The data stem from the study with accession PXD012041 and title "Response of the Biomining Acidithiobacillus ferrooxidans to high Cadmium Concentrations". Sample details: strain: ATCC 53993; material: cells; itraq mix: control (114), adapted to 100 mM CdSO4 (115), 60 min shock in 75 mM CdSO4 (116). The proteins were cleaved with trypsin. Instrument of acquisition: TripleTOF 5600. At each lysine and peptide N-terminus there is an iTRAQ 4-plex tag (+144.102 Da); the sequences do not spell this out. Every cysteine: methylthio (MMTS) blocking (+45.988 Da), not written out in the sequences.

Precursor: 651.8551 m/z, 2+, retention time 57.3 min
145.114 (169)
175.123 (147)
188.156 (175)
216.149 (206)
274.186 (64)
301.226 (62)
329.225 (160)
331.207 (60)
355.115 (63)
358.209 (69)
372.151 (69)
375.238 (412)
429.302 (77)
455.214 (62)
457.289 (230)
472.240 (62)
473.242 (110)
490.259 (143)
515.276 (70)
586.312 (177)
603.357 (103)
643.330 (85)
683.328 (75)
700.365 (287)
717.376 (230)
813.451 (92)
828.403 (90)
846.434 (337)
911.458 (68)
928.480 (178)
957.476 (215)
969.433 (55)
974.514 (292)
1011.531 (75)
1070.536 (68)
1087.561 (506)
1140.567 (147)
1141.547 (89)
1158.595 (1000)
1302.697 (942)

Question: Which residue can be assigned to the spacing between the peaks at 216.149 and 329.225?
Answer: A gap of 113.076 fits leucine or isoleucine (L/I), residue mass 113.084.

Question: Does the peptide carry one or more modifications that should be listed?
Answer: No reportable modification.

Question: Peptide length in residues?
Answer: 10 residues.

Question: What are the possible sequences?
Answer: ALQENLDTVR (high, 99%)

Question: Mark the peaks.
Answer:
y2 274.186
y3 375.238
y4 490.259
y5 603.357
y6 717.376
y7 846.434
y9 1087.561
b1 216.149
b2 329.225
b3 457.289
b5 700.365
b6 813.451
b7 928.480
y3-NH3 358.209
y4-H2O 472.240
y4-NH3 473.242
y5-NH3 586.312
y7-H2O 828.403
y8-NH3 957.476
y9-NH3 1070.536
b7-NH3 911.458
b8-H2O 1011.531
a3 429.302
internal QEN 372.151

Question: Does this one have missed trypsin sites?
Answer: Count: 0.

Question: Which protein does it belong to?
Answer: Prephenate dehydrogenase/arogenate dehydrogenase family protein (DN052_02475, A0A2W1KHQ2), residues 250 to 259.